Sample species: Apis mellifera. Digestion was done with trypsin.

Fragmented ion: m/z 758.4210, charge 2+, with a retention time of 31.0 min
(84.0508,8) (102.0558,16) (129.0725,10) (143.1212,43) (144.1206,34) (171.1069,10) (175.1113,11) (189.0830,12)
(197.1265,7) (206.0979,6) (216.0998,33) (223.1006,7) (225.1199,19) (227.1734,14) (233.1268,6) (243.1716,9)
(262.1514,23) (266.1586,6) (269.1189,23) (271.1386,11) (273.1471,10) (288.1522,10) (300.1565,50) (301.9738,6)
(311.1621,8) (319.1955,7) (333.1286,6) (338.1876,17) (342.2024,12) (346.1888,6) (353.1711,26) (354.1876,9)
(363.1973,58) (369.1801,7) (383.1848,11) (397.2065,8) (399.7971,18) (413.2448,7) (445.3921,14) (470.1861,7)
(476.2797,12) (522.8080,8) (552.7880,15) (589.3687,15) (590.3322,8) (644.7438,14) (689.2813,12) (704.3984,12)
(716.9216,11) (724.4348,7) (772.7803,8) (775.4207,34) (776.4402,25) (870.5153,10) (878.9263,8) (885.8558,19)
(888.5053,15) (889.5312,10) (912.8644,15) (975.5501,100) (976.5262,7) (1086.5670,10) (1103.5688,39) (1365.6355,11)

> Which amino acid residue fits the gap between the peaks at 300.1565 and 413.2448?
Observed 113.0883, residue mass 113.0841, matched to leucine or isoleucine (L/I).

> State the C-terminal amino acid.
Arginine, written R.

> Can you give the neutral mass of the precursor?
1514.827 Da. Working: subtract the proton mass 1.00728 from the m/z, then multiply by 2.

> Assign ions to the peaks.
102.0558 [imm(E)], 143.1212 [a2], 171.1069 [b2], 189.0830 [int TS], 216.0998 [int QS], 227.1734 [int LI], 262.1514 [y2], 300.1565 [b3], 342.2024 [int DLI], 363.1973 [y3], 413.2448 [b4], 476.2797 [y4], 589.3687 [y5], 704.3984 [y6], 775.4207 [y7], 870.5153 [y8-H2O], 888.5053 [y8], 975.5501 [y9], 1086.5670 [y10-NH3], 1103.5688 [y10]

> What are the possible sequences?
{"GIELQSLADLITSR": 0.99}

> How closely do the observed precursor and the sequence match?
Calculated m/z 758.4225 implies an error of -2.0 ppm.

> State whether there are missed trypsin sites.
It has none.

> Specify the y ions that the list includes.
y2, y3, y4, y5, y6, y7, y8, y9 and y10.